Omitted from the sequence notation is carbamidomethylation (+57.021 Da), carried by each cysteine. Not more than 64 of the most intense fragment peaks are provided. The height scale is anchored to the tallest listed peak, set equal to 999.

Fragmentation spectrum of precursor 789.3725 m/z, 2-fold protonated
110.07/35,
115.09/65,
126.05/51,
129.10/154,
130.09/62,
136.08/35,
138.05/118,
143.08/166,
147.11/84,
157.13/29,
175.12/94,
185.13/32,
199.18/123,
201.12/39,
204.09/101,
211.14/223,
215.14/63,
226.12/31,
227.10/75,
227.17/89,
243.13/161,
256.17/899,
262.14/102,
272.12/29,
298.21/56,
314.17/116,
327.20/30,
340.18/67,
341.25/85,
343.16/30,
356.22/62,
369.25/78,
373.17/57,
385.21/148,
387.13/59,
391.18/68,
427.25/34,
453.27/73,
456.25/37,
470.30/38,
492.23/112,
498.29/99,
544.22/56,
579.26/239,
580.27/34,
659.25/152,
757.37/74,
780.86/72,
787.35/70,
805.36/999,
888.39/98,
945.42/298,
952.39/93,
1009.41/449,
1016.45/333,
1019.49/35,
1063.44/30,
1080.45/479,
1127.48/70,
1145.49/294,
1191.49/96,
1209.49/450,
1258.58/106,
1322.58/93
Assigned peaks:
* 805.36 = y7
* 256.17 = b3
* 1080.45 = y10
* 1209.49 = y11
* 1009.41 = y9
* 1016.45 = y10-CH4SO
* 945.42 = y9-CH4SO
* 1145.49 = y11-CH4SO
* 579.26 = y5
* 143.08 = b2
* 243.13 = int(LE)
* 129.10 = y1-H2O
* 659.25 = int(PESTED)
* 199.18 = int(LL-CO)
* 314.17 = int(LEA)
* 492.23 = y4
* 1258.58 = y12-CH4SO
* 262.14 = y2
* 498.29 = b5
* 888.39 = y8-CH4SO
* 1191.49 = y11-H2O
* 1322.58 = y12
* 952.39 = y8
* 227.17 = int(LL)
* 341.25 = a4
* 147.11 = y1
* 369.25 = b4
* 227.10 = int(PE)
* 757.37 = precursor-CH4SO++
* 780.86 = precursor-NH3++
* 787.35 = y7-H2O
* 391.18 = y3
* 115.09 = a2
* 215.14 = int(LE-CO)
* 356.22 = int(LLE)
* 130.09 = y1-NH3
* 373.17 = y3-H2O
* 544.22 = int(PESTE)
* 298.21 = int(ALL)
* 470.30 = a5
* 427.25 = int(ALLE)
* 185.13 = int(AL)
* 157.13 = int(AL-CO)
Plausible peptides:
1. AALLEAGM(+15.99)PESTEDK [0.99]
Mods: oxidation on M8
Chemical formula: C65H108N16O27S
Precursor mass error: +0.9 ppm
Matched intensity: 84%
Cleavages seen: 12 of 14
Protein: (E3-independent) E2 ubiquitin-conjugating enzyme UBE2O (Ube2o, Q6ZPJ3)
Organism: Mus musculus
Observed mass: 1576.730 Da
Residues whose order the peaks leave open: P9-E10

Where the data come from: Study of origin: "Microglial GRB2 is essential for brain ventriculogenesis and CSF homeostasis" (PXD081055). The sample material stems from Mus musculus. Experimental condition: material: whole brain; genotype: wild type (Grb2 fl/fl control). The sample was digested using trypsin. Fragmentation by HCD; spectra measured on Q Exactive Plus.